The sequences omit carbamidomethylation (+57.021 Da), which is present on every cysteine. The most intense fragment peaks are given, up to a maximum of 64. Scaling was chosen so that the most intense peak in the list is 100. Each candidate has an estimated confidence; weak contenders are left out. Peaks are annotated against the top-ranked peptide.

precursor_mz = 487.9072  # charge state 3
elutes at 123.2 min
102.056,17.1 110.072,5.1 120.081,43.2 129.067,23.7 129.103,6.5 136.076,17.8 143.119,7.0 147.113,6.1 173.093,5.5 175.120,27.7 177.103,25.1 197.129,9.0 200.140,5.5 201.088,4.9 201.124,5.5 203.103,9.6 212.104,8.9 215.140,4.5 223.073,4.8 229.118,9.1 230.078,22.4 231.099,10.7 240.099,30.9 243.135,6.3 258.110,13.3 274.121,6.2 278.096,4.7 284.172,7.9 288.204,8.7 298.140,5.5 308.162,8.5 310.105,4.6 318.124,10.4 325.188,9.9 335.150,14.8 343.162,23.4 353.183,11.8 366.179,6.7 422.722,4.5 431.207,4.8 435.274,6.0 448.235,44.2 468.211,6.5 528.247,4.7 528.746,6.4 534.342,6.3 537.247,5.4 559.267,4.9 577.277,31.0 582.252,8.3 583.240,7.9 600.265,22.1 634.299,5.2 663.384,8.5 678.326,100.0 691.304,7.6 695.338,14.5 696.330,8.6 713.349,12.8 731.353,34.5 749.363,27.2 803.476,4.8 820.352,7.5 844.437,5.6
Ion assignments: y1 at 175.120; y2 at 335.150; y3 at 448.235; y4 at 577.277; y5 at 678.326; y6 at 749.363; b2 at 258.110; b5 at 600.265; b6 at 713.349; y2-NH3 at 318.124; y3-NH3 at 431.207; y4-H2O at 559.267; y6-H2O at 731.353; y6-H2O 2+ at 366.179; y7-H2O at 844.437; y7-H2O 2+ at 422.722; b2-H2O at 240.099; b3-H2O at 353.183; b4-H2O at 468.211; b5-H2O at 582.252; b5-NH3 at 583.240; b6-H2O at 695.338; a1 at 102.056; internal AT at 173.093; internal ID-CO at 201.124; internal TE-CO at 203.103; internal EL-CO at 215.140; internal ID at 229.118; internal DN at 230.078; internal TE at 231.099; internal EL at 243.135; internal LC at 274.121; internal IDN at 343.162
Ranked matches:
- EQIDNLATELCR 99%
Calculated mass: 1460.6929 Da | Protein match: SNARE-associated protein Snapin (SNAPIN, O95295) | Residues whose order the peaks leave open: E1-Q2, I3-N5

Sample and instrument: Species of origin: Homo sapiens. Sample details: material: colorectal tissue, microdissected cells (FFPE); clinical group: adenoma. The digest was prepared with trypsin. Spectra were acquired by HCD fragmentation.